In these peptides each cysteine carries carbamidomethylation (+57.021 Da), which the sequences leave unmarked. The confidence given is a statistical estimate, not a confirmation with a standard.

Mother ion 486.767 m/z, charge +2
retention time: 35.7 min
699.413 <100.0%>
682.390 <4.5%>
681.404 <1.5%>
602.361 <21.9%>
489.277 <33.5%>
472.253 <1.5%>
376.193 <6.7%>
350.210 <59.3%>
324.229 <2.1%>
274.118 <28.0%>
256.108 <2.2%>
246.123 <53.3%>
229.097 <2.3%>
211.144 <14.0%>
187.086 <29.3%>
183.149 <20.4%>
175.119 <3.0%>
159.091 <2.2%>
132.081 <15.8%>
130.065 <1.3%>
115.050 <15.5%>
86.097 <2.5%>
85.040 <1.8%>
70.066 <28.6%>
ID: SWPLLNSR, firm, 99%
Modified residues: none
Molecular formula: C44H69N13O12
Matched intensity: 85%
Cleavages seen: 5 of 7
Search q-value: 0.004
Annotated peaks:
- 70.066: imm P
- 86.097: imm L/I
- 159.091: imm W
- 175.119: y1
- 183.149: internal-PL-28
- 211.144: internal-PL
- 246.123: a2
- 256.108: b2-18
- 274.118: b2
- 324.229: internal-PLL
- 350.210: y6^2
- 376.193: y3
- 472.253: y4-17
- 489.277: y4
- 602.361: y5
- 681.404: y6-18
- 682.390: y6-17
- 699.413: y6

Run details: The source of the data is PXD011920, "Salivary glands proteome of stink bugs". Salivary glands of four mature females per species dissected, sonicated in extraction buffer, centrifuged; reduced, alkylated, 2D Clean-Up Kit, in-solution trypsin digestion; nanoLC-ESI Q Exactive Plus, positive mode. Conditions of this sample: material: salivary glands (mature females); extract: soluble protein, trypsin digest. Digestion protease: trypsin. Measured on Q Exactive Plus.